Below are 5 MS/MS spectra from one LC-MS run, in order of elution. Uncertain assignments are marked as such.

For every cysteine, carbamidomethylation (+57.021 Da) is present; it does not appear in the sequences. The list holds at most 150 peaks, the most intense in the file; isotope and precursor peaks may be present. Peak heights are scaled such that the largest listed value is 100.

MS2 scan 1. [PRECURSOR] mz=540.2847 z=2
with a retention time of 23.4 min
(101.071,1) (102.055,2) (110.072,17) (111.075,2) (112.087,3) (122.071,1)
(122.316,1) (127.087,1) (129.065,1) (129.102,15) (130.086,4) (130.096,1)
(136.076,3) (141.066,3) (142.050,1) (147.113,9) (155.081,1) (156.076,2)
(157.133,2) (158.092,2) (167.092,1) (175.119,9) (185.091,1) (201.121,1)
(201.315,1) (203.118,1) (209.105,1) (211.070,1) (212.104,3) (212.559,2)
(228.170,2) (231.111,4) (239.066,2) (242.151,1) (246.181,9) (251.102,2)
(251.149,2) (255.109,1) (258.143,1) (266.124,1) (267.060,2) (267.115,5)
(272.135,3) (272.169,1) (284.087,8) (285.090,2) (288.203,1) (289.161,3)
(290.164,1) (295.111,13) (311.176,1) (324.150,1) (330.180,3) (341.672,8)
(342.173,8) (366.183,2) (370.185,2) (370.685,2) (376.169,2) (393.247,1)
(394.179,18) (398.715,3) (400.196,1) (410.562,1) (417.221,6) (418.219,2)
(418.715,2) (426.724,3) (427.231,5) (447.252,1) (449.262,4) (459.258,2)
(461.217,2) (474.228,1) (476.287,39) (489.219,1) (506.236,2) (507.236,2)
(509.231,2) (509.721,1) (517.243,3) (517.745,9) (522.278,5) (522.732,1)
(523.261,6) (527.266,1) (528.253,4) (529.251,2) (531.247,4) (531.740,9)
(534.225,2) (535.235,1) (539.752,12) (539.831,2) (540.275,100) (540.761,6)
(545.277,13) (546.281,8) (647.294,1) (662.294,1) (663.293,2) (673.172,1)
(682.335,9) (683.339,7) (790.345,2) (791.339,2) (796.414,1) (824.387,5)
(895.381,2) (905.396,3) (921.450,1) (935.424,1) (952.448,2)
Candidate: not identified

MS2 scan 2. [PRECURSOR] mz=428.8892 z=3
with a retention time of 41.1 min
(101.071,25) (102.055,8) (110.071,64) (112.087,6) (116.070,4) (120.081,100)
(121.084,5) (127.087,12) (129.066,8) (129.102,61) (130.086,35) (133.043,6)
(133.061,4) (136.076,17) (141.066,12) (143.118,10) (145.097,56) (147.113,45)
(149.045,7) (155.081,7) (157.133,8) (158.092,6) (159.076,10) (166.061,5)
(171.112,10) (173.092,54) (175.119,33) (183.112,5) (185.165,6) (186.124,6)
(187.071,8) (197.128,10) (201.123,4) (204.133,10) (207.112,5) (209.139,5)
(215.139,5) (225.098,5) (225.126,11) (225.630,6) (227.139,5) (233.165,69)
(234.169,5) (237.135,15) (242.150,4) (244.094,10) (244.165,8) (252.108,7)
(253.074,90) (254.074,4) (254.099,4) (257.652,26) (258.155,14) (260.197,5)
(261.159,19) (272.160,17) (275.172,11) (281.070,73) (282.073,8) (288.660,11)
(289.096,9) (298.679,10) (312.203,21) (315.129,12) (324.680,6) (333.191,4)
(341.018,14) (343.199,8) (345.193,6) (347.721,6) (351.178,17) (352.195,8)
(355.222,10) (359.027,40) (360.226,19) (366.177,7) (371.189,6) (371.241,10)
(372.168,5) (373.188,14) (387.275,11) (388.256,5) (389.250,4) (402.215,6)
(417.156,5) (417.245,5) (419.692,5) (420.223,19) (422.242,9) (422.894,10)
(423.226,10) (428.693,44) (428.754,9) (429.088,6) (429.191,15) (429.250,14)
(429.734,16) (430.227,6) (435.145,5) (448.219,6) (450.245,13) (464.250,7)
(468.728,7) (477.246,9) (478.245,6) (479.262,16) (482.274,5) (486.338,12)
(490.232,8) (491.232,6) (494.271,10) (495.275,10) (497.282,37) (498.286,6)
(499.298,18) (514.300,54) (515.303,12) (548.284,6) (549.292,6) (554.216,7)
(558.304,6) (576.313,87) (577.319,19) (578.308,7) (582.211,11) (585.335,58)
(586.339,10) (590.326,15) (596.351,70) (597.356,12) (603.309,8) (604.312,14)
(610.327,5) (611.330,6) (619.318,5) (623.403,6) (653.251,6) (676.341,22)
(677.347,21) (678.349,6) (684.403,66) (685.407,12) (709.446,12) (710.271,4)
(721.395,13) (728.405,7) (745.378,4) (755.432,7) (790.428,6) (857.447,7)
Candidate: no reliable match
Several fragments fit a peptide of similar m/z: TAVAPIER (2+), giving 173.09 [b2], 175.12 [y1], 272.16 [b3], 343.20 [b4], 417.25 [y3], 514.30 [y4], 585.34 [y5], 684.40 [y6]

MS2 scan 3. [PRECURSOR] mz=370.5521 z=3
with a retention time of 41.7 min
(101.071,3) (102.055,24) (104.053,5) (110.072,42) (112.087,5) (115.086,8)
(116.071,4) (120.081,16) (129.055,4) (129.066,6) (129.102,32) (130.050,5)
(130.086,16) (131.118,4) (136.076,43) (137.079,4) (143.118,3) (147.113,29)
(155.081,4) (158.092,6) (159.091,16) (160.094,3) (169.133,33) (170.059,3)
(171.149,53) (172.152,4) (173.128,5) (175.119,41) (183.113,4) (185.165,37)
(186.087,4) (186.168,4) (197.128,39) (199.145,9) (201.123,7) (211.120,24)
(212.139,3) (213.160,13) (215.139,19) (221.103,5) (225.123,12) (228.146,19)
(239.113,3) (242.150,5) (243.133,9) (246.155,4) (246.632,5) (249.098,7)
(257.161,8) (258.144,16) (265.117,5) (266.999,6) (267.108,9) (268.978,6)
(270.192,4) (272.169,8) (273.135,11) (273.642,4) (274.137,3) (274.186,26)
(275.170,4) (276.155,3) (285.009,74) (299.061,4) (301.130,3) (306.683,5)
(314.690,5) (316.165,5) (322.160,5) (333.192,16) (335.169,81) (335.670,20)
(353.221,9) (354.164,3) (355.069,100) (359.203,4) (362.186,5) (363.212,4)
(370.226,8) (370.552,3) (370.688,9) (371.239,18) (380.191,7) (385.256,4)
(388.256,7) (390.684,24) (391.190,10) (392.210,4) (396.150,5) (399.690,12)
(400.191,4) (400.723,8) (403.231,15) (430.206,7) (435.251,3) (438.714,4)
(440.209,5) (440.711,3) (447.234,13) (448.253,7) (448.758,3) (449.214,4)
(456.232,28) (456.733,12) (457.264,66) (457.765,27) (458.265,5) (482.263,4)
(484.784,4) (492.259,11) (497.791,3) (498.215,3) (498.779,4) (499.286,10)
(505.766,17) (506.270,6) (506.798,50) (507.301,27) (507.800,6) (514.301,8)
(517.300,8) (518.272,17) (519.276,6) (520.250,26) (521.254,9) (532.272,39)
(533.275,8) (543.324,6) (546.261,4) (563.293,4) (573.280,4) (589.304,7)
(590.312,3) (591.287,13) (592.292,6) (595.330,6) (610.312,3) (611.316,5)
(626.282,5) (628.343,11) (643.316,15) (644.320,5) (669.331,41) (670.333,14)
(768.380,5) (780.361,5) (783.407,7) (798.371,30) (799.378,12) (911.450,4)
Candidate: PVLSTPRPSR, 80%
Identified fragments: 112.09 [immonium R-17], 158.09 [y1-17], 169.13 [a2], 175.12 [y1], 197.13 [b2], 306.68 [y5^2], 359.20 [y3], 370.55 [prec^3], 392.21 [y7-17^2], 400.72 [y7^2], 457.26 [y8^2], 457.77 [y8^2 M+1], 458.27 [y8^2 M+2], 497.79 [y9-18^2], 506.80 [y9^2], 507.30 [y9^2 M+1], 507.80 [y9^2 M+2], 595.33 [y5-17], 783.41 [y7-17]
Another precursor seems to contribute: ARYEAANWK (3+), giving 147.11 [y1], 228.15 [b2], 333.19 [y2], 447.23 [y3], 518.27 [y4], 520.25 [b4], 591.29 [b5]

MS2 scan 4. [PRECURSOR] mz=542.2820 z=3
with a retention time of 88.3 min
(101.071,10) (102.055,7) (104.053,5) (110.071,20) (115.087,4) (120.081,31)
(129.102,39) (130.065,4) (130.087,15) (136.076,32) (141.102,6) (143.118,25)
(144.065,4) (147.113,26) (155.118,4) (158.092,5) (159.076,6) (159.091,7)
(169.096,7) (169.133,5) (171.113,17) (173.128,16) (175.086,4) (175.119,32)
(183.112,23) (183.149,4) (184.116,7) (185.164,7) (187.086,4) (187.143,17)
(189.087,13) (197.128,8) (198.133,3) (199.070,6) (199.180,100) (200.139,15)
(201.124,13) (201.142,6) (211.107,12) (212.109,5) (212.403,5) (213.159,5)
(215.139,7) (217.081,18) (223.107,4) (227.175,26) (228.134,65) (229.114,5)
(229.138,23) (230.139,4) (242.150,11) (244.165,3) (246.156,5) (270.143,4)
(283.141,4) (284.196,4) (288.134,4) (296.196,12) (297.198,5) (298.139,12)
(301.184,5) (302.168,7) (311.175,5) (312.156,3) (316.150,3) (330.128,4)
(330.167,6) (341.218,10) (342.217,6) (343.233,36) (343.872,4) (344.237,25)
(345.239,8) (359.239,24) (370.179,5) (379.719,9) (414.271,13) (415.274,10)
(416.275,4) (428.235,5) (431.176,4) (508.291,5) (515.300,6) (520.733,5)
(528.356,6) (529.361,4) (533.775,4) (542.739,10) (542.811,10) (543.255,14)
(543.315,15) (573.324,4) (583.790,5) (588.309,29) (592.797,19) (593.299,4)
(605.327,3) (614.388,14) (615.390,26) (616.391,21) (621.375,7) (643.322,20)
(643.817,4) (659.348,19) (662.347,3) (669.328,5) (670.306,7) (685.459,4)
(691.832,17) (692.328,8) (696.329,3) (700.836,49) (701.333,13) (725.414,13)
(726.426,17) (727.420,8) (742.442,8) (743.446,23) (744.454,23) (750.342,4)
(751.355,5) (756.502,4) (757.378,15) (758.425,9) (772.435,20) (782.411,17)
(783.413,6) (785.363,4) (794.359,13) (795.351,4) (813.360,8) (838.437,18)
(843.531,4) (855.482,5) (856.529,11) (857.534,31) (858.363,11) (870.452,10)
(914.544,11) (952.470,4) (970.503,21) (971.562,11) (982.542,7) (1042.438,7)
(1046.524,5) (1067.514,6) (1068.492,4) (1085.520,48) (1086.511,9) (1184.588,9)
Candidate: none found
Several fragments fit a peptide of similar m/z: LNIQSLAPVK (2+), giving 147.11 [y1], 228.13 [b2], 341.22 [b3], 343.23 [y3], 414.27 [y4], 614.39 [y6], 742.44 [y7]

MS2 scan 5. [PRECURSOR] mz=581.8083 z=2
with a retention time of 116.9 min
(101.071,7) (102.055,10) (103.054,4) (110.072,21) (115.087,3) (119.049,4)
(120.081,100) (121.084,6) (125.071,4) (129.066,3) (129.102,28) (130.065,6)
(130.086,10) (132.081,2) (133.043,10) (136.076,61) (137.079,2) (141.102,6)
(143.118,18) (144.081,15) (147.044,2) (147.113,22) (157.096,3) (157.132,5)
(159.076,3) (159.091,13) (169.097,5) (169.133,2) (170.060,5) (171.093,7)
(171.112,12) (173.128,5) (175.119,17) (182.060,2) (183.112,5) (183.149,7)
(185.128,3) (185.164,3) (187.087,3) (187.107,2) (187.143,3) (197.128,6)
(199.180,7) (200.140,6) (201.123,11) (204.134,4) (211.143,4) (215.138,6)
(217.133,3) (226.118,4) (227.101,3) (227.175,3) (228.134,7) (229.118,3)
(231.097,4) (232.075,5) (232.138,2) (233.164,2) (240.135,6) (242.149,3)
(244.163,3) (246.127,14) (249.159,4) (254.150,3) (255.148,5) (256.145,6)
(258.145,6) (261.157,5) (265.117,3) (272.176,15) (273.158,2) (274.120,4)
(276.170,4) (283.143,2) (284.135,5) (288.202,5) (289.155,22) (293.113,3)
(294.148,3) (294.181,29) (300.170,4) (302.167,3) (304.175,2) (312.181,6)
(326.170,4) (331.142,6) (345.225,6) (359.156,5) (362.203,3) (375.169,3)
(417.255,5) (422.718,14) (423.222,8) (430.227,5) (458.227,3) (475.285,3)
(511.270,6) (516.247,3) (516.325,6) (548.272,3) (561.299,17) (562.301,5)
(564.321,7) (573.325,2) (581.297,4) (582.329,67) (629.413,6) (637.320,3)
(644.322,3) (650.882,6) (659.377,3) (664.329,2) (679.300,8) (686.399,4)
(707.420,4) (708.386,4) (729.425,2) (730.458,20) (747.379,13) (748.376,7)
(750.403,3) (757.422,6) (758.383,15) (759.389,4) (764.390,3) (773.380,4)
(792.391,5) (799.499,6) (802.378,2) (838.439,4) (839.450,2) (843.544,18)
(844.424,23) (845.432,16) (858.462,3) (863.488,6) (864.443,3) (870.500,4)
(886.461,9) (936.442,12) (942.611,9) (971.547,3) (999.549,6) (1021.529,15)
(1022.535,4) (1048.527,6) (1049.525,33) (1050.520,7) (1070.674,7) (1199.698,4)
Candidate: no confident match

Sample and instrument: Material from Mus musculus was analysed. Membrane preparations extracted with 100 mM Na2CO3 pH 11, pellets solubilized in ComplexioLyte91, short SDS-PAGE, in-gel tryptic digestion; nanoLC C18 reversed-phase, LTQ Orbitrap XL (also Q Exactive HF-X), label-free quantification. Sample details: genotype: wild type; material: lung; extract: integral membrane fraction (carbonate-extracted); time: adult. Enzyme: trypsin.